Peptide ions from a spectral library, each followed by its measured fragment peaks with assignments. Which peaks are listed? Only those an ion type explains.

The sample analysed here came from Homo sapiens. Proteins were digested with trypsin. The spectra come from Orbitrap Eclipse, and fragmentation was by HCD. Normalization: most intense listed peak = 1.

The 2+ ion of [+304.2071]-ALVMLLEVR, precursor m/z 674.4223
{"mz": 158.092, "i": 0.13} (y1-NH3)
{"mz": 175.119, "i": 0.58} (y1)
{"mz": 213.160, "i": 0.06} (int. LV)
{"mz": 243.134, "i": 0.06} (int. LE)
{"mz": 245.132, "i": 0.06} (int. ML)
{"mz": 257.161, "i": 0.15} (y2-NH3)
{"mz": 274.187, "i": 1.00} (y2)
{"mz": 305.215, "i": 0.14} (intact tag)
{"mz": 344.200, "i": 0.13} (int. LVM)
{"mz": 348.257, "i": 0.09} (a1)
{"mz": 358.216, "i": 0.05} (int. MLL)
{"mz": 376.252, "i": 0.29} (b1)
{"mz": 403.230, "i": 0.07} (y3)
{"mz": 457.284, "i": 0.07} (int. LVML)
{"mz": 489.336, "i": 0.34} (b2)
{"mz": 516.314, "i": 0.08} (y4)
{"mz": 560.409, "i": 0.06} (a3)
{"mz": 588.405, "i": 0.60} (b3)
{"mz": 629.398, "i": 0.08} (y5)
{"mz": 719.445, "i": 0.73} (b4)
{"mz": 760.438, "i": 0.13} (y6)
{"mz": 832.529, "i": 0.41} (b5)
{"mz": 859.507, "i": 0.14} (y7)
{"mz": 945.612, "i": 0.11} (b6)
{"mz": 972.591, "i": 0.20} (y8)
{"mz": 1074.655, "i": 0.08} (b7)
ID confidence: 0.99

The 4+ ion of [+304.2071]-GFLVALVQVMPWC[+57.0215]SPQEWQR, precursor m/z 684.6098
{"mz": 120.081, "i": 0.28} (immonium F)
{"mz": 159.091, "i": 0.25} (immonium W)
{"mz": 171.112, "i": 0.08} (int. VA)
{"mz": 175.119, "i": 0.15} (y1)
{"mz": 200.139, "i": 0.10} (int. VQ-CO)
{"mz": 226.118, "i": 0.11} (int. PQ)
{"mz": 228.134, "i": 0.38} (int. VQ)
{"mz": 256.144, "i": 0.22} (int. PW-CO)
{"mz": 284.139, "i": 0.30} (int. PW)
{"mz": 303.177, "i": 0.11} (y2)
{"mz": 305.215, "i": 0.09} (intact tag)
{"mz": 327.202, "i": 0.08} (int. VQV)
{"mz": 355.161, "i": 0.14} (int. PQE)
{"mz": 444.169, "i": 0.08} (int. PWC[+57.0215])
{"mz": 481.308, "i": 0.09} (a2)
{"mz": 489.257, "i": 0.19} (y3)
{"mz": 509.305, "i": 0.53} (b2)
{"mz": 594.393, "i": 0.10} (a3)
{"mz": 618.299, "i": 0.19} (y4)
{"mz": 622.389, "i": 1.00} (b3)
{"mz": 721.457, "i": 0.66} (b4)
{"mz": 729.332, "i": 0.08} (y5-NH3)
{"mz": 746.358, "i": 0.13} (y5)
{"mz": 792.494, "i": 0.97} (b5)
{"mz": 843.411, "i": 0.56} (y6)
{"mz": 905.578, "i": 0.22} (b6)
{"mz": 930.442, "i": 0.34} (y7)
{"mz": 1090.473, "i": 0.26} (y8)
{"mz": 1276.547, "i": 0.08} (y9)
{"mz": 1277.557, "i": 0.08} (y9 iso1)
{"mz": 1373.605, "i": 0.16} (y10)
ID confidence: 0.99